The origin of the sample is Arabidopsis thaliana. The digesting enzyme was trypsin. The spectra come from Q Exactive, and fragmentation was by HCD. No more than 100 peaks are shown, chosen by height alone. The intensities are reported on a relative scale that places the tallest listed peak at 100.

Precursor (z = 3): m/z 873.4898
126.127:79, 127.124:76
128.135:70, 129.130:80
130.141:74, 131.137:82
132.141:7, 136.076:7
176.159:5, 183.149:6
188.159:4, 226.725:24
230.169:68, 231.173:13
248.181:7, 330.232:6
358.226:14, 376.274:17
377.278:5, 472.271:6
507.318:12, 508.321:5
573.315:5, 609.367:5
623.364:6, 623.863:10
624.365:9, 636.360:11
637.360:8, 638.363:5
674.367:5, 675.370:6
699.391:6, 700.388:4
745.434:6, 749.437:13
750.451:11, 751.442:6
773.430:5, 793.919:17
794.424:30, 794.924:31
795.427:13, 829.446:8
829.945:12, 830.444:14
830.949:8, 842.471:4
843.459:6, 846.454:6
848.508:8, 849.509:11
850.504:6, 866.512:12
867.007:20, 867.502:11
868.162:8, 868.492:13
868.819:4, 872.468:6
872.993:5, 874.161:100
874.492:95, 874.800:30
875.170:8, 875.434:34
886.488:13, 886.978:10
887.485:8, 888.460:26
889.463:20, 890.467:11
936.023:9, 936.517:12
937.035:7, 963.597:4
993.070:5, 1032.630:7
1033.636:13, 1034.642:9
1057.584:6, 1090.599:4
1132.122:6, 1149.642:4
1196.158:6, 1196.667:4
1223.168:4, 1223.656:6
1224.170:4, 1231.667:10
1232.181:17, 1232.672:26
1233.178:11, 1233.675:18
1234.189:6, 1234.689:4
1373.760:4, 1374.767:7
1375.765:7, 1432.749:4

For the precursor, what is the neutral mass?
Neutral mass: 2617.448 Da; formula: (m/z − 1.00728) × 3.

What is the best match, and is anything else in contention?
[TMT6plex]-QNTTVDK[TMT6plex]PEDAIVIEMK[TMT6plex]
Match probability: 99%

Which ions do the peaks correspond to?
131.137 reporter ion
129.130 reporter ion
126.127 reporter ion
127.124 reporter ion
130.141 reporter ion
128.135 reporter ion
230.169 intact tag
794.924 b_10^2 2nd isotope
794.424 b_10^2 isotope
888.460 b_6
889.463 b_6 isotope
376.274 y_1
793.919 b_10^2
358.226 b_1
830.444 b_11^2 2nd isotope
749.437 y_4
795.427 b_10^2 3rd isotope
231.173 intact tag isotope
507.318 y_2
829.945 b_11^2 isotope
890.467 b_6 2nd isotope
750.451 y_4 isotope
636.360 y_3
848.508 y_5
637.360 y_3 isotope
829.446 b_11^2
830.949 b_11^2 3rd isotope
1032.630 y_7
132.141 reporter ion isotope
623.364 b_7^2
472.271 b_2
699.391 int(DK[TMT6plex]PE)
751.442 y_4 2nd isotope
745.434 a_5
330.232 a_1
377.278 y_1 isotope
773.430 b_5
674.367 b_4
573.315 b_3
638.363 y_3 2nd isotope
508.321 y_2 isotope
700.388 int(DK[TMT6plex]PE) isotope
1373.760 y_10